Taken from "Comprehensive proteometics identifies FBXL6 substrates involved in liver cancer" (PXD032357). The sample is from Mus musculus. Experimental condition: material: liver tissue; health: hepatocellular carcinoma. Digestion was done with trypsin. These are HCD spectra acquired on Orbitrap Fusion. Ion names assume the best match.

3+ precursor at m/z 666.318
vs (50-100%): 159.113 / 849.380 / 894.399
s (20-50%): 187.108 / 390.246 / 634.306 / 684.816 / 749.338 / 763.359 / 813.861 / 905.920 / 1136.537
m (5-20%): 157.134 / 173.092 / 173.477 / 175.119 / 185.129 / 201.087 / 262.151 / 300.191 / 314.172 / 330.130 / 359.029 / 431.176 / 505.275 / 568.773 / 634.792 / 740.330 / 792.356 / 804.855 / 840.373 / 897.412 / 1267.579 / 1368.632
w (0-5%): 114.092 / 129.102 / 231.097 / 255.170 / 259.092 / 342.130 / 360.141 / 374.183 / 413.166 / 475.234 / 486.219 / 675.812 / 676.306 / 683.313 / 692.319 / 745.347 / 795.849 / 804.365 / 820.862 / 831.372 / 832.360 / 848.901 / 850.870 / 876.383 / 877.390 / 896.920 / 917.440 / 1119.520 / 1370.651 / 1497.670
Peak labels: 175.119: y1, 262.151: y2, 390.246: y3, 505.275: y4, 763.359: y6, 894.399: y7, 1136.537: y8, 568.773: y8^2+, 1267.579: y9, 1368.632: y10, 684.816: y10^2+, 1497.670: y11, 749.338: y11^2+, 813.861: y12^2+, 849.380: y13^2+, 905.920: y14^2+, 187.108: b2, 300.191: b3, 745.347: y6-H2O, 876.383: y7-H2O, 1119.520: y8-NH3, 675.812: y10-H2O^2+, 676.306: y10-NH3^2+, 740.330: y11-H2O^2+, 804.855: y12-H2O^2+, 840.373: y13-H2O^2+, 896.920: y14-H2O^2+, 897.412: y14-NH3^2+, 159.113: a2, 157.134: internal IA-CO, 173.092: internal AE-CO, 185.129: internal IA, 201.087: internal AE, 231.097: internal ET, 259.092: internal EE, 314.172: internal IAE, 330.130: internal AEE, 342.130: internal EET-H2O, 360.141: internal EET, 431.176: internal AEET, 475.234: internal TMK(+114.04), 877.390: y7-H2O isotope
Best match: SVIAEETMK(+114.04)MEEDKSR
Probability correct: 99%
PTMs: a diglycine remnant of ubiquitin on K9
Molecular formula: C80H137N23O32S2
Calculated monoisotopic mass: 1995.9241 Da
Bond coverage: 13 of 15
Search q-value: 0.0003
From protein: Solute carrier organic anion transporter family member 2A1 (Slco2a1, Q9EPT5)
Position in protein: 289-304
Taxon: Mus musculus
Order not shown by the fragments: S1-V2